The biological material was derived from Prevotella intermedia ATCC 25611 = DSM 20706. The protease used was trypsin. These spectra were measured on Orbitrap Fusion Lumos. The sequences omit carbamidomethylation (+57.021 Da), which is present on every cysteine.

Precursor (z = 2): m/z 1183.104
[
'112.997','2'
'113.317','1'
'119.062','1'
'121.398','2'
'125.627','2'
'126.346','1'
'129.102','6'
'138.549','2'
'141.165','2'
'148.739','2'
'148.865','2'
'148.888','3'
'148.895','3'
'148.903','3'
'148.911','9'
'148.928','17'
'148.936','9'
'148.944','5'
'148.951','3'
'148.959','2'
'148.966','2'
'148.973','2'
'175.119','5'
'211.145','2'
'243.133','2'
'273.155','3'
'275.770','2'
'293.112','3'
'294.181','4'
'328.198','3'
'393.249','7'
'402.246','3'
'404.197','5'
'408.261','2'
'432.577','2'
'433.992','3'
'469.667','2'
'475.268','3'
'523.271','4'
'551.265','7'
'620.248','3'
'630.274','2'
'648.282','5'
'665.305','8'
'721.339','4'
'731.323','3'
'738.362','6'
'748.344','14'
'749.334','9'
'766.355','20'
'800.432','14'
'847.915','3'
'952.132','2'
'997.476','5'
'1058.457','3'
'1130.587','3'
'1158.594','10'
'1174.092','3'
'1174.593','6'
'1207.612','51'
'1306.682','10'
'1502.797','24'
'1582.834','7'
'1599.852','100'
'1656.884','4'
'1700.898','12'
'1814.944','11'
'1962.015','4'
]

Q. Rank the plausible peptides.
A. KGSMFNTPPVVPIYTAMENLR
Match probability: 99%

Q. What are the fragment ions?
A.
m/z 175.119: y1+
m/z 211.145: int. PI
m/z 273.155: b3+
m/z 294.181: int. PPV
m/z 393.249: int. PPVV
m/z 402.246: y3+
m/z 404.197: b4+
m/z 523.271: a5+
m/z 551.265: b5+
m/z 648.282: b6-NH3+
m/z 665.305: b6+
m/z 738.362: a7+
m/z 748.344: b7-H2O+
m/z 749.334: b7-NH3+
m/z 766.355: b7+
m/z 800.432: y14++
m/z 997.476: y8+
m/z 1158.594: b11+
m/z 1174.092: prec-H2O++
m/z 1174.593: prec-NH3++
m/z 1207.612: y10+
m/z 1306.682: y11+
m/z 1502.797: y13+
m/z 1582.834: y14-NH3+
m/z 1599.852: y14+
m/z 1700.898: y15+
m/z 1814.944: y16+
m/z 1962.015: y17+

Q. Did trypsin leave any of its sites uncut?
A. Missed after K1; count 1.